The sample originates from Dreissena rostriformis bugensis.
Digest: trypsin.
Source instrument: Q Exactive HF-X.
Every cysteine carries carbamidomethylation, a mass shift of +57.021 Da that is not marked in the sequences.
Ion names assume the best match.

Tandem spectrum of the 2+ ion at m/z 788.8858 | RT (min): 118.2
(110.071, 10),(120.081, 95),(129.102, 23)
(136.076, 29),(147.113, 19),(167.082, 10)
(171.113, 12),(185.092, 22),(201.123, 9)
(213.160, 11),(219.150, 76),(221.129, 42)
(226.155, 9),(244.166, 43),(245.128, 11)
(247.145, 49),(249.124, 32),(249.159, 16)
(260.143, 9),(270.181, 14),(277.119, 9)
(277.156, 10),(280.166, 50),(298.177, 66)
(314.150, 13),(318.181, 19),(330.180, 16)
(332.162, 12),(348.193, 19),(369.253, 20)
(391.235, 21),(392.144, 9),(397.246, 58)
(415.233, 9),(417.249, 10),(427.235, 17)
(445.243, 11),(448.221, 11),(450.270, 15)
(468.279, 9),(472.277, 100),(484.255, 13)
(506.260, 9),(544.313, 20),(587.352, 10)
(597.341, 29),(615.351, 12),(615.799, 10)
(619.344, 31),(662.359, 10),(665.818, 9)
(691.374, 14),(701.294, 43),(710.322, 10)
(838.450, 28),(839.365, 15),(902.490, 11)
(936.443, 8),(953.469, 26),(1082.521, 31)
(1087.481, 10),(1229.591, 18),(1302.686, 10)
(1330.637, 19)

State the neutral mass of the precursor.
1575.757 Da = 2 × (m/z − 1.00728).

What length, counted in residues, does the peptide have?
It contains 13 residues.

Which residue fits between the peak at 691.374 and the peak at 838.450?
The gap is 147.076, which matches phenylalanine (F), residue mass 147.068.

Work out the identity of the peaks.
y1 = 147.113; y2 = 244.166; y3 = 391.235; y4 = 506.260; y6 = 691.374; y7 = 838.450; y8 = 953.469; y9 = 1082.521; y10 = 1229.591; y11 = 1330.637; y11^2+ = 665.818; b2 = 247.145; b3 = 348.193; y1-H2O = 129.102; y2-H2O = 226.155; y8-NH3 = 936.443; b3-H2O = 330.180; a2 = 219.150; internal FED = 392.144; internal DFGK = 448.221; immonium F = 120.081

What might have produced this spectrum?
VFTFEDFGKDFPK
Probability: 99%

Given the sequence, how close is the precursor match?
Computed m/z 788.8877, giving -2.5 ppm error.

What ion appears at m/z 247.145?
At m/z 247.145: b2, corresponding to the first 2 residues (VF), charge 1+.

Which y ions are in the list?
y1, y2, y3, y4, y6, y7, y8, y9, y10 and y11.

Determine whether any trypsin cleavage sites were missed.
The number of missed sites is 1: after K9.